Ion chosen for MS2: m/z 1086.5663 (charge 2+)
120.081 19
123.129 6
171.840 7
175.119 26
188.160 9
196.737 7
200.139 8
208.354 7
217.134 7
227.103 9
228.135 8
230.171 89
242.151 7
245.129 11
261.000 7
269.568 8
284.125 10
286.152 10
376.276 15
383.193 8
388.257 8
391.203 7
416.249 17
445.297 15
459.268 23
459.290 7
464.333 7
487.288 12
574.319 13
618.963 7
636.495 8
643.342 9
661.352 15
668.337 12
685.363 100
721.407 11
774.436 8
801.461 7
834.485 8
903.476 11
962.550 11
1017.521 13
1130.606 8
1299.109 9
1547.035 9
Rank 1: [TMT6plex]-WASSLENLLEDPEGVQR [near certain]
Monoisotopic mass: 2171.1062 Da | Error: +5.5 ppm | Share of listed intensity explained: 67% | Bonds covered: 11 of 16 | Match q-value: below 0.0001 | Protein's organism: Mus musculus | Neutral mass: 2171.118 Da
Peak identities:
* 175.119 = y1
* 200.139 = internal NL-CO
* 227.103 = internal PE
* 228.135 = internal NL
* 230.171 = tag ion
* 284.125 = internal PEG
* 286.152 = y2-NH3
* 383.193 = internal PEGV
* 388.257 = a1
* 416.249 = b1
* 459.268 = y4
* 459.290 = a2
* 487.288 = b2
* 574.319 = b3
* 643.342 = b4-H2O
* 661.352 = b4
* 668.337 = y6-NH3
* 685.363 = y6
* 774.436 = b5
* 903.476 = b6
* 1017.521 = b7
* 1130.606 = b8

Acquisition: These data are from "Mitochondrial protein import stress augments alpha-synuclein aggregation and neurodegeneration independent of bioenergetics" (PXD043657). The sample was prepared from Mus musculus. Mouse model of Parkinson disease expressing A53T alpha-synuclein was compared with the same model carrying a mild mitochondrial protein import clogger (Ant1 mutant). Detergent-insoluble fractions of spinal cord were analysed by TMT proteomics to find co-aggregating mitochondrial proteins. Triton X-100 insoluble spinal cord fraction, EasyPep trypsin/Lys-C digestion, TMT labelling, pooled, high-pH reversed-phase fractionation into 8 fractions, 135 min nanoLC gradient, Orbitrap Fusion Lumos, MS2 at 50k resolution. Conditions of this sample: material: spinal cord, Triton X-100 insoluble fraction; extract: 0.5% Triton X-100 insoluble fraction. Digestion: trypsin. Measured on Orbitrap Fusion Lumos.